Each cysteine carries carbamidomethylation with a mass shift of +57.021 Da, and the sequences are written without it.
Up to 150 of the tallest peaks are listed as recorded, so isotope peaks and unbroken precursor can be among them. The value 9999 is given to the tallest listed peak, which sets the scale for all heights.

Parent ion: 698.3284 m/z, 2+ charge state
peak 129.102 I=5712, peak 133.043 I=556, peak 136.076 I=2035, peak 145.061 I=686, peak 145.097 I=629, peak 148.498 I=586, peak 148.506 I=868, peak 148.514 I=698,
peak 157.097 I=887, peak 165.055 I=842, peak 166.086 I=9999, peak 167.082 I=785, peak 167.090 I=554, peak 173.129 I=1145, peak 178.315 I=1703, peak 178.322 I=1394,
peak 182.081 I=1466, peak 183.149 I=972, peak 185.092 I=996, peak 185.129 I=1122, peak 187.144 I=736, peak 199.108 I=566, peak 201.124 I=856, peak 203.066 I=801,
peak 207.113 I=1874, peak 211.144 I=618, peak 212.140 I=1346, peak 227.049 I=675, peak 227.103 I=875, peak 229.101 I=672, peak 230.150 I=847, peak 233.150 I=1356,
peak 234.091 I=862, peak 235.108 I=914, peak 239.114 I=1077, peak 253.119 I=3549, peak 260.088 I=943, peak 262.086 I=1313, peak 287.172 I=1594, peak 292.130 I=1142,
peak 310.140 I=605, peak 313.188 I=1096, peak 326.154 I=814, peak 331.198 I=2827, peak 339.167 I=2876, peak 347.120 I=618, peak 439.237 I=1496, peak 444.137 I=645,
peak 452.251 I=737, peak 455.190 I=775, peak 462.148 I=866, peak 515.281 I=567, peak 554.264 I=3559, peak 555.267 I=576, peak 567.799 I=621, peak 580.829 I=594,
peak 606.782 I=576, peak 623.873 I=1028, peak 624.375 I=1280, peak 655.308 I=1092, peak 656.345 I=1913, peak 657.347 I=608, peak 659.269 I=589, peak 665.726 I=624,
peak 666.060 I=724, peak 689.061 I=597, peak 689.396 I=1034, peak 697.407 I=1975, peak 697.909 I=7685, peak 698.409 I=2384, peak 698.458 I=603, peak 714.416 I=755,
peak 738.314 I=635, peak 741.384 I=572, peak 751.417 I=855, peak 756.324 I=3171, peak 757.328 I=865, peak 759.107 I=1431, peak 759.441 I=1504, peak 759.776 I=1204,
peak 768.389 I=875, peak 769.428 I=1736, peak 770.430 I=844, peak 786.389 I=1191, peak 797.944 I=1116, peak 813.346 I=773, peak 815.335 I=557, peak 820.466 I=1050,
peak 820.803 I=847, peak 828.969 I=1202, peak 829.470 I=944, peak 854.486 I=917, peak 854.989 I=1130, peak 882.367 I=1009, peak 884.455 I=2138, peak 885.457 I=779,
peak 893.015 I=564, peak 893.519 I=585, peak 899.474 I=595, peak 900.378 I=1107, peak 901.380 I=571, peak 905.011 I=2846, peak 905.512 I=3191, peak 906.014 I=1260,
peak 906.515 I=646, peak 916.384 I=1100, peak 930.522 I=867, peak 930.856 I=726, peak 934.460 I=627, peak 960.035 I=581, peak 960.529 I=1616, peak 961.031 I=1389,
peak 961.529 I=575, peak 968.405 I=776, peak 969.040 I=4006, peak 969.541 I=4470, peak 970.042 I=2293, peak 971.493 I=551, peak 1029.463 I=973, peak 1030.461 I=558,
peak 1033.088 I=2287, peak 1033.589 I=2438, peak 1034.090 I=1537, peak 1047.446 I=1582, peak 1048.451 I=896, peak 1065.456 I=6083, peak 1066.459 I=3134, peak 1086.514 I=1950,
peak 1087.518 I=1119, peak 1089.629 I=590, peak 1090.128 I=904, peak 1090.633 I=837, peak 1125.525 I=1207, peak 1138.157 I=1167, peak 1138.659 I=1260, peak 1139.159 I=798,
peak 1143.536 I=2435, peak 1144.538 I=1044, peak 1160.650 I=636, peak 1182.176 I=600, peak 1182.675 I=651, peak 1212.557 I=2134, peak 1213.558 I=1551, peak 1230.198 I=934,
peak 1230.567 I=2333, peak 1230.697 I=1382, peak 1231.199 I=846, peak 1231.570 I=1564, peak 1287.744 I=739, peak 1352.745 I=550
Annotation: 166.09 y1 +F | 253.12 y2 +S | 310.14 y3 +G | 968.41 y9 | 1065.46 y10 +P | 230.15 b2 +KT | 331.20 b3 +T | 656.35 b6 +PPM | 769.43 b7 +L | 884.46 b8 +D | 971.49 b9 +S | 1086.51 b10 +D | 1143.54 b11 +G | 1230.57 b12 +S | 235.11 y2-H2O | 292.13 y3-H2O | 1047.45 y10-H2O | 212.14 b2-H2O | 313.19 b3-H2O | 751.42 b7-H2O | 1125.53 b11-H2O | 1212.56 b12-H2O | 606.78 b12-H2O^2 | 260.09 int SDG | 326.15 int PPM | 347.12 int SDGS | 439.24 int PPML | 554.26 int PPMLD | 659.27 int PMLDSD | 167.09 y1+i | 555.27 int PPMLD+i | 657.35 b6+i | 770.43 b7+i | 885.46 b8+i | 1048.45 y10-H2O+i | 1066.46 y10+i | 1087.52 b10+i | 1144.54 b11+i | 1213.56 b12-H2O+i | 1231.57 b12+i
Proposed peptide: KTTPPMLDSDGSF, probability 99%
PTMs: none | Formula: C60H94N14O22S | Share of listed intensity explained: 34% | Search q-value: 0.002 | Species: Homo sapiens | Observed mass: 1394.642 Da

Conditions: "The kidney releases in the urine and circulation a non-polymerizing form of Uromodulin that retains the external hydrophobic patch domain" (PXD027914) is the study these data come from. The sample was prepared from Homo sapiens. Sample details: method: Orbitrap Fusion Lumos, chymotrypsin digest, EThcD. Cleaved with chymotrypsin. Fragment ions were generated by HCD.